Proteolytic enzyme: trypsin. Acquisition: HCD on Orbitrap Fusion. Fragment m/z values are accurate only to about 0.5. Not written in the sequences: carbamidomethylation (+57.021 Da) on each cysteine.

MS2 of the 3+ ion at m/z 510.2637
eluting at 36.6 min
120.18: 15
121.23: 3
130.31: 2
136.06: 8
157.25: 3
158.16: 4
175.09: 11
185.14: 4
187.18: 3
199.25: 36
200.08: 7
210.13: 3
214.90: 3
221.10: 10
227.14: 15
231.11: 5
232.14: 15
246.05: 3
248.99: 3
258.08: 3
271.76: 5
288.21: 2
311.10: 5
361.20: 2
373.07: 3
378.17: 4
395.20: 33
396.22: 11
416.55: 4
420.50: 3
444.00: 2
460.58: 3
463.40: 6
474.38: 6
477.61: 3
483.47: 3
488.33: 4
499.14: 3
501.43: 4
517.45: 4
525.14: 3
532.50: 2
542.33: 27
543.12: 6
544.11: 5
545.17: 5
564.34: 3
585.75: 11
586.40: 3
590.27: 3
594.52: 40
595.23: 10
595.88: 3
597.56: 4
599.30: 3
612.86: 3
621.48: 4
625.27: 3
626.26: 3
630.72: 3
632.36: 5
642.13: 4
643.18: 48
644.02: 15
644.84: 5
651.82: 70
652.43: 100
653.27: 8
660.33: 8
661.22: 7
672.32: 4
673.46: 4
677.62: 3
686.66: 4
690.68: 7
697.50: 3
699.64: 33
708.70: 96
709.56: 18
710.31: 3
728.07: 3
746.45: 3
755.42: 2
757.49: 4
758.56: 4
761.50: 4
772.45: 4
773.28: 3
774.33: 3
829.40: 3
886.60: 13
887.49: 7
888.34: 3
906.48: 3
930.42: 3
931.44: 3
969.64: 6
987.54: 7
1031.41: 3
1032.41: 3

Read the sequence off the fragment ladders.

Converting the precursor at m/z 510.2637 (3+) to neutral mass gives 1527.769 Da.

y series, C-terminal residue first, counted from water plus a proton (19.018):
y1 175.09: +156.07 = R
y2 232.14: +57.05 = G
y3 395.20: +163.06 = Y
y4 542.33: +147.13 = F
y5 643.18: +100.85 = T
y6 772.45: +129.27 = E
y7 829.40: +56.95 = G
y8 930.42: +101.02 = T
y9 1031.41: +100.99 = T
Difference between MH+ and the last y ion: 497.37 = a gap of unknown composition

For the b series, read from the N-terminus and start from a proton (1.007):
b2 227.14: +226.13 = tentatively E + P, or L/I + L/I, order unknown
b? 599.30: +372.16 = perhaps W + W
b? 757.49: +158.19 = tentatively A + S, or G + T, order unknown
b? 886.60: +129.11 = E
b? 987.54: +100.94 = T

Joining the ladders at b 227.14 and y 1031.41: 271.23 = tentatively D + R, order unknown

Sequence with mass gaps: [226.13 Da][271.23 Da]TTGETFYGR.

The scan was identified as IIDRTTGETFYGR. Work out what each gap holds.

226.13 = II (calculated 226.168)
271.23 = DR (calculated 271.128)
Its calculated mass is 1527.768 Da, and the precursor gives 1527.769.

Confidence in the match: 0.99
Annotation:
y12++: 708.70
y11++: 651.82
y5: 643.18
y10++: 594.52
a2: 199.25
y3: 395.20
y4: 542.33
b2: 227.14
y5 13C: 644.02
y2: 232.14
Imm-F: 120.18
b8: 886.60
y3 13C: 396.22
y10-NH3++ or y10-H2O++: 585.75
y1: 175.09
Imm-Y: 136.06
b8 13C: 887.49
b9: 987.54
y6: 772.45
b7: 757.49
y7: 829.40
y5-H2O: 625.27
b5: 599.30
y9: 1031.41
y8: 930.42